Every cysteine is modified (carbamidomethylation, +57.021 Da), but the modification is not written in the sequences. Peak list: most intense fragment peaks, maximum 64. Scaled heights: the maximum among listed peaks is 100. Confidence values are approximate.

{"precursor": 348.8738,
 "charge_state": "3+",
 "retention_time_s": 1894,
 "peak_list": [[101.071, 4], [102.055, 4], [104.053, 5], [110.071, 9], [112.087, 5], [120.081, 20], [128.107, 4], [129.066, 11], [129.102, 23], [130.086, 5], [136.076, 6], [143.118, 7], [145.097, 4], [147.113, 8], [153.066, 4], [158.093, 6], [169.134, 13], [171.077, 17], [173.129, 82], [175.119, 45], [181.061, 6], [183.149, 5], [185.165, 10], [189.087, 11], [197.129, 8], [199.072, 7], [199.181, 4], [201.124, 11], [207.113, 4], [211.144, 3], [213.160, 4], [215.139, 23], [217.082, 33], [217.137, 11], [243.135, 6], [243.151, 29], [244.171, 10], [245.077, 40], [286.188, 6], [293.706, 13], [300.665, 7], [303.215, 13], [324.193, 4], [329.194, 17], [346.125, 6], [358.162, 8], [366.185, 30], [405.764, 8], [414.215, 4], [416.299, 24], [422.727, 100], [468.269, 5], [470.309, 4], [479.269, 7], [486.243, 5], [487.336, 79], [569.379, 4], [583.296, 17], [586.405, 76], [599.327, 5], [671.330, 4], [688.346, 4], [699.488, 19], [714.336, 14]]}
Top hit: TDEIVALKR 99%
Mods: none | Matched intensity: 39% | Backbone bonds with an ion: 7 of 8 | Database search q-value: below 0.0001 | Measured neutral mass: 1043.600 Da
Ions assigned: y4 487.336, y5 586.405, y1 175.119, b2 217.082, y3 416.299, y6 699.488, y2 303.215, y5^2 293.706, a2 189.087, y4^2 244.171, y7-H2O^2 405.764, int. DEI 358.162, b2-H2O 199.072, b3 346.125, y2-NH3 286.188, y1-NH3 158.093, imm(R-NH3) 112.087, y4-NH3 470.309, imm(E) 102.055, y5-NH3 569.379

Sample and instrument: The analysed material came from Cricetulus griseus. Sample details: strain: CHO-K1GS (non-antibody producing); material: cell pellet; medium: CD FortiCHO with 4 mM L-glutamine; treatment: cycloheximide before harvest; dose: 100 µg/ml for 5 min; time: 96 h (exponential phase). Peptides were produced with trypsin as the protease. Recorded with HCD fragmentation (instrument: Orbitrap Eclipse).